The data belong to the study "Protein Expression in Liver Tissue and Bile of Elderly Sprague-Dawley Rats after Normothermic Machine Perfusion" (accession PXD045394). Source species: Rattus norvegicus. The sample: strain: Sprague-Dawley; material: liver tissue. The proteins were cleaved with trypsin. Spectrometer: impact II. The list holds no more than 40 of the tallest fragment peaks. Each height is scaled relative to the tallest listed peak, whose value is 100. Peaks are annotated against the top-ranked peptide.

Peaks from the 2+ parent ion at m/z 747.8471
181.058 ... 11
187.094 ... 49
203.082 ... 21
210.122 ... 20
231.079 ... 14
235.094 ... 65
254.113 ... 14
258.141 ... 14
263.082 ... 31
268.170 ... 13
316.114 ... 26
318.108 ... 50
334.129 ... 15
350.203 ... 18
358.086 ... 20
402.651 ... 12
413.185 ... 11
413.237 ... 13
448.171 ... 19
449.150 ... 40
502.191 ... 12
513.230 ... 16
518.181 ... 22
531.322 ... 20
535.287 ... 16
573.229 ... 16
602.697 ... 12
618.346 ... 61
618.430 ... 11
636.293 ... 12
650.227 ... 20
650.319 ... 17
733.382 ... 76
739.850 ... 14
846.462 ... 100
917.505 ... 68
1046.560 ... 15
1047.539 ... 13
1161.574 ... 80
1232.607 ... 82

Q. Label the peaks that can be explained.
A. 846.462 y8+, 1232.607 y12+, 1161.574 y11+, 733.382 y7+, 917.505 y9+, 235.094 a2+, 618.346 y6+, 449.150 b4+, 316.114 b3-H2O+, 203.082 int. MA, 531.322 y5+, 1046.560 y10+, 334.129 b3+

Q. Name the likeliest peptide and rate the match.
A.
  MMADEALDSGLVSR	0.99